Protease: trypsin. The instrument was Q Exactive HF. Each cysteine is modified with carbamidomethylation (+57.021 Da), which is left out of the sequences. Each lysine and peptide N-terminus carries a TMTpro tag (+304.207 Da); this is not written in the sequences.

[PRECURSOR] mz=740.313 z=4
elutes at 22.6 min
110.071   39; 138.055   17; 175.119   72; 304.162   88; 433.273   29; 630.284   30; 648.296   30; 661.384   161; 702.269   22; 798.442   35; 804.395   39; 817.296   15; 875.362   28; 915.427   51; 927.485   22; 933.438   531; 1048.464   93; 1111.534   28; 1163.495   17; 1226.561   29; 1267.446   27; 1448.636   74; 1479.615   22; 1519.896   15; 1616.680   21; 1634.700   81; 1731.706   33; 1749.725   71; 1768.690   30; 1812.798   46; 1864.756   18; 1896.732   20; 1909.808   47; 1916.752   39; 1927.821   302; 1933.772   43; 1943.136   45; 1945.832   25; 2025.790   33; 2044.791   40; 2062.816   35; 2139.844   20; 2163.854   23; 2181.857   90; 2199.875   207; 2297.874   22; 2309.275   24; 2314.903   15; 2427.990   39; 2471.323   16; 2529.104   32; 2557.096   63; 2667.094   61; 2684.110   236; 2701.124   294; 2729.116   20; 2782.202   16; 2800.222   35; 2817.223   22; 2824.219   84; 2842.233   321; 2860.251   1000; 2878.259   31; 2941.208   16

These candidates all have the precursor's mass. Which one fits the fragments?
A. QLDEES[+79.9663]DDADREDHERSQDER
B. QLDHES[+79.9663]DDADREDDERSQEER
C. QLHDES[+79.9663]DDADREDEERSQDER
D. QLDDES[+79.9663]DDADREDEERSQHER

Answer: B
Totals of matched b and y ions: 5 for A, 17 for B, 12 for C and 5 for D.

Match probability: 98%
What each peak is:
Imm-H	110.071
y1+	175.119
y2+	304.162
b1+	433.273
y5-H2O+	630.284
y5+	648.296
b3+	661.384
b4+	798.442
y6+	804.395
y14++	875.362
y7-H2O+	915.427
b5+	927.485
y7+	933.438
y8+	1048.464
b7-H3PO4+	1111.534
y9+	1163.495
b8-H3PO4+	1226.561
y11+	1448.636
p++	1479.615
y13-H2O+	1616.680
y13+	1634.700
y14-H2O+	1731.706
y14+	1749.725
b13-H3PO4+	1812.798
y15+	1864.756
b14-H3PO4+	1927.821
y16-H3PO4+	1933.772
b14+	2025.790
y17-H3PO4+	2062.816
y18-H3PO4+	2199.875
y19-H3PO4+	2314.903
y20-H3PO4+	2427.990
b19-H3PO4+	2557.096